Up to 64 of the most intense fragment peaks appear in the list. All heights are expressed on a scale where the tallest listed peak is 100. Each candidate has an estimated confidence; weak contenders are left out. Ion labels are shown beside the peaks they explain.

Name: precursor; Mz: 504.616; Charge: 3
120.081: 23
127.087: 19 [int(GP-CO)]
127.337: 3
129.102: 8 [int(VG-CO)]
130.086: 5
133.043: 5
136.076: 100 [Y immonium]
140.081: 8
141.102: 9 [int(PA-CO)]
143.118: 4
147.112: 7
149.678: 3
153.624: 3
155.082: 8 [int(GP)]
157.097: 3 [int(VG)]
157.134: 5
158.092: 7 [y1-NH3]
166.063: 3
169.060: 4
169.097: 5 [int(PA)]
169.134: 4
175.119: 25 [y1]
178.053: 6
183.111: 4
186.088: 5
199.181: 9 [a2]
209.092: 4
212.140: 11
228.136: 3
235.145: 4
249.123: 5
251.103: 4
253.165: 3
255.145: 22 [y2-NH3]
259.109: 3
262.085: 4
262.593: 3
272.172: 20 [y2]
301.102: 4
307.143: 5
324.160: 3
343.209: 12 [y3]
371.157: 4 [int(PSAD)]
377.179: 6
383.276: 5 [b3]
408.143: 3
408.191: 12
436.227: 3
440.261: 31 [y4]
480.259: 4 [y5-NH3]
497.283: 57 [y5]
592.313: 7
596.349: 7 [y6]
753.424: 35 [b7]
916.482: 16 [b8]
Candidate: IIRPSADYVGPAPR
P(correct): 99%
Formula: C68H110N20O19
Backbone bonds with an ion: 8 of 13
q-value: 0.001
Residues whose order the peaks leave open: I1-R3, P4-D7

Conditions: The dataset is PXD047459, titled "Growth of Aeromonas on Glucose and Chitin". The study's record names Aeromonas bestiarum and Aeromonas rivuli. Conditions of this sample: strain: DSM 13956; material: culture supernatant (secretome); medium: M9 minimal medium with amorphous chitin 0.5 g/L. Digestion: trypsin. The mass spectrometer used was Q Exactive HF, with HCD as the fragmentation method.